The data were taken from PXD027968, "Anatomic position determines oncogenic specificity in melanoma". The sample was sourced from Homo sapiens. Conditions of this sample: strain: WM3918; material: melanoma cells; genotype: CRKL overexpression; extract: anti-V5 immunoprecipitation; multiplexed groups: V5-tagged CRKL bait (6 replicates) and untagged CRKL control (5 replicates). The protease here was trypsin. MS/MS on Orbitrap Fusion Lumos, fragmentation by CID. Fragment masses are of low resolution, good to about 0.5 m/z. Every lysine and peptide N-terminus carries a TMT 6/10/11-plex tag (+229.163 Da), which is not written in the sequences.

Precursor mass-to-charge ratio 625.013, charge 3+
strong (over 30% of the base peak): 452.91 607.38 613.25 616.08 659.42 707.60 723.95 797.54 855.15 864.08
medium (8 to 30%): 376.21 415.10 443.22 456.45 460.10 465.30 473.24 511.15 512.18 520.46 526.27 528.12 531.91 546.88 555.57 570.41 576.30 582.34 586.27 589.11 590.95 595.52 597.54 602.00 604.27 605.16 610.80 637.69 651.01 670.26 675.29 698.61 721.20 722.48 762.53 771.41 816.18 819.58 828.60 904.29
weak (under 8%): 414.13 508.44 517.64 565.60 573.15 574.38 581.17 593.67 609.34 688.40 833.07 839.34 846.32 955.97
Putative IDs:
#1 IITITGTQDQIQNAQ (prob. 90%)
Chemical formula: C77[13C]4H138N21[15N]O28 | Calculated mass: 1872.0155 Da | Backbone bonds with an ion: 6 of 14 | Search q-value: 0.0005 | Protein's organism: Homo sapiens | Stretches of unproven order: I1-I4, T5-T7, D9-Q10, Q12-A14
Labelled peaks: 456.45: b2 or b7-H2O^2, 460.10: y4, 465.30: b7^2, 573.15: y5, 651.01: b10^2, 670.26: b4, 707.60: b11^2, 771.41: b5 or b12^2, 816.18: y7, 828.60: b13^2 or b6, 855.15: b14-H2O^2, 864.08: b14^2